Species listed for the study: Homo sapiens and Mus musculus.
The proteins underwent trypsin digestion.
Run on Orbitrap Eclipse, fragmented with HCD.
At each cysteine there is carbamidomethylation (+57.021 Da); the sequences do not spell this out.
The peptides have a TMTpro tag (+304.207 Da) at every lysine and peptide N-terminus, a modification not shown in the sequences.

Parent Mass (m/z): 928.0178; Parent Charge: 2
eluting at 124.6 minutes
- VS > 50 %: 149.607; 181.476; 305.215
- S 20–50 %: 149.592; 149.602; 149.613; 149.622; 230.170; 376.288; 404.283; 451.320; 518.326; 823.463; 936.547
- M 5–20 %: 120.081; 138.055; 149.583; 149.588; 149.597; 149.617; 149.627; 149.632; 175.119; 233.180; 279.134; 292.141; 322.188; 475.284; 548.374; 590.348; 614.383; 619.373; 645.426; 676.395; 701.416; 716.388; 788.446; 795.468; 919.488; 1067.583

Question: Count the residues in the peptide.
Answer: Peptide length = 11 residues.

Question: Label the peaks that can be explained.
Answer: 305.215 [whole tag]; 404.283 [b1]; 823.463 [b5]; 451.320 [y1]; 376.288 [a1]; 936.547 [b6]; 518.326 [b2]; 676.395 [b4]; 795.468 [a5]; 120.081 [imm F]; 788.446 [y4]; 919.488 [y5]; 701.416 [y3]; 619.373 [b3]; 614.383 [y2]; 1067.583 [b7]

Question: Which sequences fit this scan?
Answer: {"VNTGFLMSSYK": "99%"}